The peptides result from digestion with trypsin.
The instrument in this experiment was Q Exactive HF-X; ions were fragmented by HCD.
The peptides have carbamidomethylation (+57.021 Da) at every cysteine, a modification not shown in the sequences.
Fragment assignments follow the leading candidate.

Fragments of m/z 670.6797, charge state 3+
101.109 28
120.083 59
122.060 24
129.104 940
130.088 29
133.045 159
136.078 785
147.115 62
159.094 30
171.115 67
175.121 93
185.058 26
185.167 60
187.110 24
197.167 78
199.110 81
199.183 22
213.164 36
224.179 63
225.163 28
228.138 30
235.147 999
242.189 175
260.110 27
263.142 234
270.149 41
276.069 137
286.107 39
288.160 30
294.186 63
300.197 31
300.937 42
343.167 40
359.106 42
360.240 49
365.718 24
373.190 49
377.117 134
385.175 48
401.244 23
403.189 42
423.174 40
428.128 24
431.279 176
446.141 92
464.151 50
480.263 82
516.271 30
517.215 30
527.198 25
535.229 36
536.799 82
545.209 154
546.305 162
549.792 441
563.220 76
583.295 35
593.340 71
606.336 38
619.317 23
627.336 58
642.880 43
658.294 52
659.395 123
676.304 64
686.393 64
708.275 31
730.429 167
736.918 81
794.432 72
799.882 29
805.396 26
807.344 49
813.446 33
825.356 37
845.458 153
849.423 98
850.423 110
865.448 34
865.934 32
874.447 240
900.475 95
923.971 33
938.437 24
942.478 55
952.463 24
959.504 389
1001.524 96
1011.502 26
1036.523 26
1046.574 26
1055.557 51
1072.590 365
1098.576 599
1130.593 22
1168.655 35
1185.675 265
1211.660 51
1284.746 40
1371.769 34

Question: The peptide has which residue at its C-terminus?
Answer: Arginine, symbol R.

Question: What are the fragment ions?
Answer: {"a2+": 235.147, "immonium Y": 136.078, "y9+": 959.504, "y10+": 1072.590, "y11+": 1185.675, "y16++": 874.447, "b2+": 263.142, "y4+": 431.279, "y7+": 730.429, "y5+": 546.305, "immonium C(cam)": 133.045, "y8+": 845.458, "internal CD": 276.069, "internal CDT": 377.117, "y6+": 659.395, "y1+": 175.121, "y10++": 536.799, "y14++": 736.918, "y15++": 794.432, "y11++": 593.340, "y13++": 686.393, "internal VI-CO": 185.167, "y9-NH3+": 942.478, "y10-NH3+": 1055.557, "internal CDTS": 464.151, "b7-H2O+": 807.344, "y3+": 360.240, "y12++": 642.880, "internal CDT-H2O": 359.106, "internal DTSV": 403.189, "internal TSV-H2O": 270.149, "b3+": 423.174, "y12+": 1284.746, "internal LND": 343.167, "b7+": 825.356, "internal VI": 213.164, "y11-NH3+": 1168.655, "y16-H2O++": 865.448, "y13+": 1371.769, "y16-NH3++": 865.934, "internal SVI": 300.197, "b6-H2O+": 708.275, "internal TSV": 288.160, "internal LN": 228.138, "immonium K": 101.109, "internal VC": 260.110, "internal SV": 187.110, "y7++": 365.718, "b8+": 938.437, "internal TSVI": 401.244}

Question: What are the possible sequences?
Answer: YVCDTSVILNDALDAGKR - 99%
Further peaks fit a co-eluting peptide: KLPTSSVFWFK (2+, m/z 670.38): y1+ 147.115, b2+ 242.189, y2+ 294.186, y4+ 627.336, y6+ 813.446, y7+ 900.475, y8+ 1001.524, b9+ 1046.574, y9+ 1098.576, y10+ 1211.660